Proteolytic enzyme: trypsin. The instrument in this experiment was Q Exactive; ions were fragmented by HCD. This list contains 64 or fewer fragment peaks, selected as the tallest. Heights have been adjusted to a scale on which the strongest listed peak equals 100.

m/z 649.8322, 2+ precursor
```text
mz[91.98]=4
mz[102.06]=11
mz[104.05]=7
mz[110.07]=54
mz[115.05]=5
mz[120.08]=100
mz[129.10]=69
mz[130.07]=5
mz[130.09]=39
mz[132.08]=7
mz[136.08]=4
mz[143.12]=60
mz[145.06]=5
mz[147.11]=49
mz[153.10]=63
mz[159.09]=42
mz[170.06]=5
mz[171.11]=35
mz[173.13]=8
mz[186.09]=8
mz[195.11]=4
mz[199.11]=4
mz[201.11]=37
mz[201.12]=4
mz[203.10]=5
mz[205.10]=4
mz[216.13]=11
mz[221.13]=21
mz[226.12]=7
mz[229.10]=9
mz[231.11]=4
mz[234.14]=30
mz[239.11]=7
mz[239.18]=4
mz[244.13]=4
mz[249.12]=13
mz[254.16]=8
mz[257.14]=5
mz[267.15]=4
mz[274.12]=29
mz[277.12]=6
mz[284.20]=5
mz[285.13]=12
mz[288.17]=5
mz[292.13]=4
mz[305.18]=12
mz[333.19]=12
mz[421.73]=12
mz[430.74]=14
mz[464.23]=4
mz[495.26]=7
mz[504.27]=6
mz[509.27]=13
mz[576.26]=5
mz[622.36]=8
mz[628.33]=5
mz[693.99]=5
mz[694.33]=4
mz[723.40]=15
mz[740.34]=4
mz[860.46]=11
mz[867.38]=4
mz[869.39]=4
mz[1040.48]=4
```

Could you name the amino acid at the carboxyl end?
Lysine, written K.

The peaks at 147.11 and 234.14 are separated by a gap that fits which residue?
Between the peaks lies a gap of 87.03, matching serine (S), for which the residue mass is 87.03.

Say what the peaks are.
110.07 imm H
120.08 imm F
129.10 y1-H2O
130.09 y1-NH3
143.12 internal IG-CO
145.06 b1
147.11 y1
171.11 internal IG
205.10 internal GF
216.13 y2-H2O
234.14 y2
239.11 internal HT
257.14 internal FH-CO
274.12 b2-H2O
285.13 internal FH
292.13 b2
305.18 y3
421.73 y8-H2O++
430.74 y8++
495.26 y9-H2O++
504.27 y9++
509.27 y5
576.26 b4
622.36 y6
723.40 y7
860.46 y8

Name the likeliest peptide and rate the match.
- [Carbamyl]-TFFHTIGFASK	strong